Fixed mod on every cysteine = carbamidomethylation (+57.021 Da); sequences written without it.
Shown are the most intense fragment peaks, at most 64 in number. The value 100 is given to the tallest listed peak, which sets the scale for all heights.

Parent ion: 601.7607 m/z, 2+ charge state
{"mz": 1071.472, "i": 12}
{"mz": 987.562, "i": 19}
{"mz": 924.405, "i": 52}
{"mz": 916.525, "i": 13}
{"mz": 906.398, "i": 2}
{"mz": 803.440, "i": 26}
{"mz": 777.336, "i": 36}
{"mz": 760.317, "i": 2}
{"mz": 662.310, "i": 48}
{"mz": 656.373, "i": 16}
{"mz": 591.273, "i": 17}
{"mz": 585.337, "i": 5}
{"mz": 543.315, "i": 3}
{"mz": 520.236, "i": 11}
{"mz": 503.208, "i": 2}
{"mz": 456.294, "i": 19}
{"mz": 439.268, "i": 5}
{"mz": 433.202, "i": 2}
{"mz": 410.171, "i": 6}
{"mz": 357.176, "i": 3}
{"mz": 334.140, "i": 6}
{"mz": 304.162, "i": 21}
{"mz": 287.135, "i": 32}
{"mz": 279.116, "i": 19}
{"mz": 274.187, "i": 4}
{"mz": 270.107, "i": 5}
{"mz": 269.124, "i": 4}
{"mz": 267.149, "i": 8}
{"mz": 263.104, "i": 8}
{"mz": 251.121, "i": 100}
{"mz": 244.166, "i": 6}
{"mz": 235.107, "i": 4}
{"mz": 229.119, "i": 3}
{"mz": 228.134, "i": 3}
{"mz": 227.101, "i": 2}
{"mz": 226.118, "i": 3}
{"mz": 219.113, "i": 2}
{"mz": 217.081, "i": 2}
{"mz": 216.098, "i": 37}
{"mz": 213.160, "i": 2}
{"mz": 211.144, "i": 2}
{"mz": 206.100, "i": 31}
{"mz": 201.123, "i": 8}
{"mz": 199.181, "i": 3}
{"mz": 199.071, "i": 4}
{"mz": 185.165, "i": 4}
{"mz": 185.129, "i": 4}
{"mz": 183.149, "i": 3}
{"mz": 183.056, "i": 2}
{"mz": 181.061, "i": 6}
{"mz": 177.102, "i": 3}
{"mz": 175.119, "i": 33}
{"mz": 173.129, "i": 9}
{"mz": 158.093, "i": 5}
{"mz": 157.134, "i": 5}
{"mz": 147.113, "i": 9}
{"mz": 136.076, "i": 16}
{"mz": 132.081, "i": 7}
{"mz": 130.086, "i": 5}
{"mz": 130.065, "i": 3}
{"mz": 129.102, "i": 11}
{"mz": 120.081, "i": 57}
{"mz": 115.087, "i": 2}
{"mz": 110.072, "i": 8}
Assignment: MFFDAASEER (99%)
Chemical formula: C52H75N13O18S
Calculated mass: 1201.5074 Da
Mass error: -0.4 ppm
Matched intensity: 59%
Bond coverage: 9 of 9
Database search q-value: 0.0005
Observed mass: 1201.507 Da
Residues whose order the peaks leave open: none
Ions assigned: 120.081 -> imm. F, 158.093 -> y1-NH3, 175.119 -> y1, 199.071 -> SE-H2O internal, 217.081 -> SE internal, 235.107 -> FD-CO internal, 251.121 -> a2, 263.104 -> FD internal, 279.116 -> b2, 287.135 -> y2-NH3, 304.162 -> y2, 334.140 -> FDA internal, 410.171 -> FFD internal, 433.202 -> y3, 503.208 -> y4-NH3, 520.236 -> y4, 591.273 -> y5, 662.310 -> y6, 760.317 -> y7-NH3, 777.336 -> y7, 906.398 -> y8-H2O, 924.405 -> y8, 1071.472 -> y9

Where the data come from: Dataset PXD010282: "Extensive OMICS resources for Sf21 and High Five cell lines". Organisms in this study: Spodoptera frugiperda and Trichoplusia ni. Experimental condition: strain: Sf21; material: cells; extract: tryptic peptides, high pH reversed-phase prefractionated; method: MaxQuant Andromeda peak list, HCD FTMS. Proteins were cut into peptides with trypsin. Multiply charged fragments may be listed at their singly charged m/z, since the data were charge-deconvoluted.